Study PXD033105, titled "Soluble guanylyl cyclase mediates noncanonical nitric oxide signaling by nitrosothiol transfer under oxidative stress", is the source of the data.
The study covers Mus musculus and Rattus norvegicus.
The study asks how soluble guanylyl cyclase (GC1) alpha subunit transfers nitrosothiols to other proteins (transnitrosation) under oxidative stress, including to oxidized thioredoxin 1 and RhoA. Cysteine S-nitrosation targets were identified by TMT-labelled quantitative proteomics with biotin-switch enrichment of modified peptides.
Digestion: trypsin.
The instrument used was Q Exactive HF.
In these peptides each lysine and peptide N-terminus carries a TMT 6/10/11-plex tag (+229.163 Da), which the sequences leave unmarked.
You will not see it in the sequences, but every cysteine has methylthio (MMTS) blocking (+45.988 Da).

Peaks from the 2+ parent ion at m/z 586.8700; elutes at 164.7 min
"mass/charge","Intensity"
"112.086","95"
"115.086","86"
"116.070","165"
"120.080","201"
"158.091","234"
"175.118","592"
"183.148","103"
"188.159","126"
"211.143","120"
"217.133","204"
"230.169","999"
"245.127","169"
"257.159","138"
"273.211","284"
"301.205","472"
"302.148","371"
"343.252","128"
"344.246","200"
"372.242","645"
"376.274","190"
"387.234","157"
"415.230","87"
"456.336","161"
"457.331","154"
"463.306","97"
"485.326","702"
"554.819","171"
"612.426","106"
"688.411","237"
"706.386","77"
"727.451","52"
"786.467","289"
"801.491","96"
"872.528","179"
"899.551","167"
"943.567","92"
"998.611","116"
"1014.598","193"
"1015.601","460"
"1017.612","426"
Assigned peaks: 175.118 -> y1 +R; 688.411 -> y6; 801.491 -> y7 +L; 872.528 -> y8 +A; 301.205 -> b1 +A; 372.242 -> b2 +A; 485.326 -> b3 +L; 786.467 -> b6 +PFG; 899.551 -> b7 +L; 998.611 -> b8 +V; 158.091 -> y1-NH3; 257.159 -> y2-NH3; 273.211 -> a1; 344.246 -> a2; 457.331 -> a3; 183.148 -> int LP-CO; 211.143 -> int LP; 217.133 -> int PF-CO; 245.127 -> int PF; 302.148 -> int PFG; 415.230 -> int LPFG; 112.086 -> imm. R-NH3; 120.080 -> imm. F; 230.169 -> whole tag
Peptide candidates:
1. AALPFGLVR [very high, 99%]
PTMs: only the fixed ones | Monoisotopic mass: 1171.7280 Da | Precursor error: -2.2 ppm | Bonds covered: 6 of 8 | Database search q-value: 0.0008 | Observed mass: 1171.725 Da